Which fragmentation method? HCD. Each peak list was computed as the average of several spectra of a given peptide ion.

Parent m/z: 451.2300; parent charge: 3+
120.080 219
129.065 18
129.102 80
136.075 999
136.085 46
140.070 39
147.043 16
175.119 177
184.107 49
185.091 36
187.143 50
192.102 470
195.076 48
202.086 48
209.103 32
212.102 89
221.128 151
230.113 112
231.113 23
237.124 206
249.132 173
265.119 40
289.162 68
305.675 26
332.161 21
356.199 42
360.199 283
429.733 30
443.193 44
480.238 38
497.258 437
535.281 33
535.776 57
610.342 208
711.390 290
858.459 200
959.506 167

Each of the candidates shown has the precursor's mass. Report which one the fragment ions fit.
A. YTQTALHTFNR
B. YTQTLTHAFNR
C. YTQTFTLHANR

Which one? C, YTQTFTLHANR.

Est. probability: 0.99
Ion assignments: y1 at 175.119, y2 at 289.162, y3 at 360.199, y4 at 497.258, y4++ at 249.132, y5 at 610.342, y5++ at 305.675, y6 at 711.390, y6++ at 356.199, y7 at 858.459, y7++ at 429.733, y8 at 959.506, b2 at 265.119, y9-H2O++ at 535.281, y9-NH3++ at 535.776, a2 at 237.124, internal-HA at 209.103, internal-TQ-H2O at 212.102, internal-TQ at 230.113, imm(F) at 120.080, imm(Y) at 136.075, internal-TQ iso1 at 231.113